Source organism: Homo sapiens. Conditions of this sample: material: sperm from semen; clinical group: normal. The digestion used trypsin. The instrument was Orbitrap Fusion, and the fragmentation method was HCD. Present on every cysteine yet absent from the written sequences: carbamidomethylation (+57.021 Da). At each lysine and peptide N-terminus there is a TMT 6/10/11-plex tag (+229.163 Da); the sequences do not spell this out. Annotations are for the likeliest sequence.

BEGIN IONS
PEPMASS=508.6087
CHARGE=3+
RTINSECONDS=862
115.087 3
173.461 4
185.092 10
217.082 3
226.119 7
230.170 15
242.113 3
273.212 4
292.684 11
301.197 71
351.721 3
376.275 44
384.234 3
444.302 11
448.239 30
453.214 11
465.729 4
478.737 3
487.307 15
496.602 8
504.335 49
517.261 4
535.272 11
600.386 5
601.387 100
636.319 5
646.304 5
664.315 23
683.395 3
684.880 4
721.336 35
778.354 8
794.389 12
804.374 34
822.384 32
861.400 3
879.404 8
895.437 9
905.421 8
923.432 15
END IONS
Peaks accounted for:
376.275,y1 +K
504.335,y2 +Q
601.387,y3 +P
301.197,y3^2
351.721,y4^2 +T
448.239,b1 +W[+31.9898]
535.272,b2 +S
664.315,b3 +E
721.336,b4 +G
822.384,b5 +T
923.432,b6 +T
487.307,y2-NH3
292.684,y3-NH3^2
517.261,b2-H2O
646.304,b3-H2O
804.374,b5-H2O
905.421,b6-H2O
636.319,a3
794.389,a5
895.437,a6
217.082,internal-SE
226.119,internal-PQ
230.170,cleaved tag
Suggested sequence: W[+31.9898]SEGTTPQK
Assignment confidence: 90%
Molecular formula: C61[13C]8H108N14[15N]2O22; Theoretical neutral mass: 1522.8033 Da; Backbone bonds with an ion: 8 of 8; Observed mass: 1522.804 Da; Order taken from the database: none